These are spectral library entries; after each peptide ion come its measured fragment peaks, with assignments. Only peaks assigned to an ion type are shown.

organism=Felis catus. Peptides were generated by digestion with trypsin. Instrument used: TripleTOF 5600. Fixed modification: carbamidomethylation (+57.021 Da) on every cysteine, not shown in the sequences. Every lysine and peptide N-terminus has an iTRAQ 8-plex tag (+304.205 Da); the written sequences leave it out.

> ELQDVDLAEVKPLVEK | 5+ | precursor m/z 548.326
300.157; 0.077 "int. DLA" | 305.211; 0.234 "tag ion" | 357.177; 0.050 "int. LQD" | 406.262; 0.070 "a1" | 434.254; 1.000 "b1"
451.316; 0.313 "y1" | 519.336; 0.042 "a2" | 529.327; 0.041 "b2-H2O" | 562.346; 0.128 "y2-H2O" | 580.361; 0.290 "y2"
661.416; 0.080 "y3-H2O" | 675.390; 0.136 "b3" | 679.426; 0.211 "y3" | 790.425; 0.395 "b4" | 792.511; 0.041 "y4"
889.564; 0.039 "y5" | 1004.510; 0.329 "b6"
Conf.: 0.99

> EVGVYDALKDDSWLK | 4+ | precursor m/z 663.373
129.104; 0.103 "int. VG-CO" | 136.077; 0.459 "immonium Y" | 157.098; 0.053 "int. VG" | 159.093; 0.479 "immonium W" | 274.120; 0.034 "int. SW"
279.098; 0.227 "int. YD" | 305.209; 0.185 "tag ion" | 350.135; 0.048 "int. YDA" | 406.255; 0.088 "a1" | 434.253; 0.736 "b1"
451.314; 0.861 "y1" | 505.320; 0.054 "a2" | 533.331; 0.176 "b2" | 564.397; 0.400 "y2" | 590.341; 1.000 "b3"
661.414; 0.167 "a4" | 689.413; 0.565 "b4" | 750.386; 0.037 "int. KDDS" | 750.448; 0.036 "y7++" | 750.482; 0.078 "y3"
837.519; 0.062 "y4" | 852.474; 0.037 "b5" | 951.006; 0.043 "b12++" | 952.541; 0.034 "y5" | 967.493; 0.234 "b6"
1038.556; 0.105 "b7" | 1067.554; 0.053 "y6" | 1499.845; 0.041 "y7" | 1883.008; 0.044 "b12-H2O"
Conf.: 0.99

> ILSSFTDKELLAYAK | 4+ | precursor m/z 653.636
136.077; 0.767 "immonium Y" | 418.295; 0.581 "b1" | 451.314; 1.000 "y1" | 522.362; 0.209 "y2" | 531.374; 0.154 "b2"
677.370; 0.116 "int. DKE" | 685.414; 0.154 "y3" | 687.432; 0.115 "b4-H2O" | 756.455; 0.115 "y4" | 1629.907; 0.169 "b9"
Conf.: 0.99

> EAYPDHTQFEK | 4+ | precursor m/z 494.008
102.056; 0.043 "immonium E" | 110.072; 0.287 "immonium H" | 136.076; 1.000 "immonium Y" | 221.104; 0.030 "int. HT-H2O" | 225.100; 0.034 "int. DH-CO"
230.112; 0.037 "int. TQ" | 239.114; 0.068 "int. HT" | 253.095; 0.115 "int. DH" | 305.213; 0.078 "tag ion" | 350.145; 0.068 "int. PDH"
406.258; 0.064 "a1" | 434.255; 0.682 "b1" | 451.194; 0.049 "int. PDHT" | 451.318; 0.264 "y1" | 477.297; 0.092 "a2"
505.290; 0.716 "b2" | 562.353; 0.039 "y2-H2O" | 580.355; 0.049 "y2" | 668.353; 0.071 "b3" | 727.440; 0.059 "y3"
855.493; 0.034 "y4" | 880.452; 0.031 "b5" | 1287.657; 0.040 "y8-H2O" | 1305.653; 0.046 "y8"
Conf.: 0.99

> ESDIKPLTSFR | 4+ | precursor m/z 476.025
158.093; 0.105 "y1-NH3" | 175.119; 0.158 "y1" | 305.162; 0.044 "y2-NH3" | 305.210; 0.431 "tag ion" | 409.217; 0.066 "y3"
434.254; 0.299 "b1" | 510.268; 0.367 "y4" | 521.279; 0.060 "b2" | 618.294; 0.064 "b3-H2O" | 623.352; 0.247 "y5"
636.307; 1.000 "b3" | 702.405; 0.040 "y6-H2O" | 703.379; 0.049 "y6-NH3" | 720.401; 0.599 "y6" | 1153.702; 0.062 "a5"
1181.690; 0.056 "b5"
Conf.: 0.99